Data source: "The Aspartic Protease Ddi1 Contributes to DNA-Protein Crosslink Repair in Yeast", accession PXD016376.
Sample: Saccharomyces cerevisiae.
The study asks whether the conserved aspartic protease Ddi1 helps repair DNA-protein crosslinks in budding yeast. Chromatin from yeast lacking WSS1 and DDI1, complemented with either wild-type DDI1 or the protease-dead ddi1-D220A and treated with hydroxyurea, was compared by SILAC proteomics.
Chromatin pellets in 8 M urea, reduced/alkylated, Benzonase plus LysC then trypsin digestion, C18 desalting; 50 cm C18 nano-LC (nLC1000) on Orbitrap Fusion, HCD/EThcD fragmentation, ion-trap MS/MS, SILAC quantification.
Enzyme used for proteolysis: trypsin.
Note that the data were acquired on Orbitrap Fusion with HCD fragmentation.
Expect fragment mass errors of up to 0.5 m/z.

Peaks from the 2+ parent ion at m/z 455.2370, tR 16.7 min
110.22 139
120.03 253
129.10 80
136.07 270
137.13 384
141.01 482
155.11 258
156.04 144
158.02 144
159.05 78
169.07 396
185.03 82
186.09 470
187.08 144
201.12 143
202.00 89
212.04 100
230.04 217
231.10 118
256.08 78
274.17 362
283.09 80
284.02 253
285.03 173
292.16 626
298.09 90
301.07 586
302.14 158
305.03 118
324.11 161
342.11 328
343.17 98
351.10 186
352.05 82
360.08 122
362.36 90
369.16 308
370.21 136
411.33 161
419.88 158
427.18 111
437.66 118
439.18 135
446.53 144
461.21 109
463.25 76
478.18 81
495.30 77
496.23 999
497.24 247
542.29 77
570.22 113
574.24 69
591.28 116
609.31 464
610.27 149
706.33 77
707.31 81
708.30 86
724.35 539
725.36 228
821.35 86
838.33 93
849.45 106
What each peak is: [(120.03, "immonium F"), (137.13, "y1-H2O"), (155.11, "y1"), (158.02, "a2"), (169.07, "b2-NH3"), (186.09, "b2"), (274.17, "y2-H2O"), (283.09, "b3-H2O"), (284.02, "b3-NH3"), (292.16, "y2"), (301.07, "b3"), (419.88, "y7 2+"), (439.18, "y3"), (496.23, "y4"), (497.24, "y4 13C"), (609.31, "y5"), (610.27, "y5 13C"), (706.33, "y6-H2O"), (707.31, "y6-NH3"), (724.35, "y6"), (725.36, "y6 13C"), (821.35, "y7-NH3"), (838.33, "y7")]
Candidate: ANDIGFHK[Label:13C(6)15N(2)]
Posterior probability: 99%
PTMs: a heavy SILAC label on K8
Elemental formula: C34[13C]6H60N10[15N]2O12
Calculated monoisotopic mass: 908.4596 Da
Precursor mass error: -0.1 ppm
Share of listed intensity explained: 56%
Protein's organism: Saccharomyces cerevisiae
Order not fixed by the main ion series: none